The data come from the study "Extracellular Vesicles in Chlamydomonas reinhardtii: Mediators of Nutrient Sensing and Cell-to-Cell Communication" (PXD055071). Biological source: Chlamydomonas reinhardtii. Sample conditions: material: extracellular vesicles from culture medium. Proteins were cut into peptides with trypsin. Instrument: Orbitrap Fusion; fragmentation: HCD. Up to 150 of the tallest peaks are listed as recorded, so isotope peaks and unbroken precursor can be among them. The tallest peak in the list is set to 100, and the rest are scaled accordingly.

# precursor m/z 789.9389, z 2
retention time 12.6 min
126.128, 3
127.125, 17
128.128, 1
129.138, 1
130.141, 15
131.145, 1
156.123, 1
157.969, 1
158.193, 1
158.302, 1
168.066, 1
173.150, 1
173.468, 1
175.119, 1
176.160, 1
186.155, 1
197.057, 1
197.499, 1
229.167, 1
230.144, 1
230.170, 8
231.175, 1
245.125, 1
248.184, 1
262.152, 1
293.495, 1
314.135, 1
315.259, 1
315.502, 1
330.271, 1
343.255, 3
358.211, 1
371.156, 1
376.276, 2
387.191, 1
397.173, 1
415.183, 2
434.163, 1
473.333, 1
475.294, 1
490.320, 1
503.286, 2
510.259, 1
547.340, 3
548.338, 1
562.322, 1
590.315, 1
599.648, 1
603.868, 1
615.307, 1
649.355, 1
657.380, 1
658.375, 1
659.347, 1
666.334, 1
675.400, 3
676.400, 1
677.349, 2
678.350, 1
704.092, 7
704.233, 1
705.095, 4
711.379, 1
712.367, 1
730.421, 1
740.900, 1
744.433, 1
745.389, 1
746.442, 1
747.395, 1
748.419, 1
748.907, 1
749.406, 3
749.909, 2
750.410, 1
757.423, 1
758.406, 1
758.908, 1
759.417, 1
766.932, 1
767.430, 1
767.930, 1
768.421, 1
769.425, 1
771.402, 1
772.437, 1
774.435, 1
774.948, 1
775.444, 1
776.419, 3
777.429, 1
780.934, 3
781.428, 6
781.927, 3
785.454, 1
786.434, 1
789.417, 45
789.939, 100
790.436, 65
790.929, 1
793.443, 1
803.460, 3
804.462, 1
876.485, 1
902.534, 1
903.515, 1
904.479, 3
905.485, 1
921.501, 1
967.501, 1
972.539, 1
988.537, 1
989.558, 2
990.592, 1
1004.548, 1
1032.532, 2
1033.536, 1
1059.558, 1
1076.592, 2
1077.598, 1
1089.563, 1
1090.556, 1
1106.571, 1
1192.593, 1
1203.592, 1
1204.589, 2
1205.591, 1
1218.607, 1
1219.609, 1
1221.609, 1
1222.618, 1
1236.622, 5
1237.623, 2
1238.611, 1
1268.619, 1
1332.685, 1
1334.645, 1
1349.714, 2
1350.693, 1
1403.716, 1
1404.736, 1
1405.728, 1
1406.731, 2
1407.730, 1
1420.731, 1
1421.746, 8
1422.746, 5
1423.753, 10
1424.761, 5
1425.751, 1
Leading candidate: [TMT6plex]-LC[Carbamidomethyl]SSVQQGNK[TMT6plex]
ID confidence: firm
Next best: n/a
Mass error: +2.0 ppm; Explained intensity: 68%; Bond coverage: 9 of 9; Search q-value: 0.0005; Organism: Chlamydomonas reinhardtii
Assignments: 376.276 (y1), 490.320 (y2), 547.340 (y3), 675.400 (y4), 803.460 (y5), 902.534 (y6), 989.558 (y7), 1076.592 (y8), 1236.622 (y9), 343.255 (b1), 503.286 (b2), 590.315 (b3), 677.349 (b4), 776.419 (b5), 904.479 (b6), 1032.532 (b7), 1089.563 (b8), 1203.592 (b9), 658.375 (y4-NH3), 786.434 (y5-NH3), 972.539 (y7-NH3), 1059.558 (y8-NH3), 1218.607 (y9-H2O), 758.406 (b5-H2O), 315.259 (a1), 475.294 (a2), 562.322 (a3), 649.355 (a4), 748.419 (a5), 876.485 (a6), 1004.548 (a7), 780.934 (parent-H2O++), 781.428 (parent-NH3++), 789.939 (parent++), 230.170 (whole tag), 126.128 (tag reporter), 127.125 (tag reporter), 128.128 (tag reporter), 129.138 (tag reporter), 130.141 (tag reporter), 131.145 (tag reporter), 231.175 (whole tag isotope), 676.400 (y4 isotope), 678.350 (b4 isotope), 777.429 (b5 isotope), 781.927 (parent-NH3++ isotope), 790.436 (parent++ isotope), 804.462 (y5 isotope), 905.485 (b6 isotope), 1033.536 (b7 isotope), 1077.598 (y8 isotope), 1204.589 (b9 isotope), 1205.591 (b9 2nd isotope), 1237.623 (y9 isotope)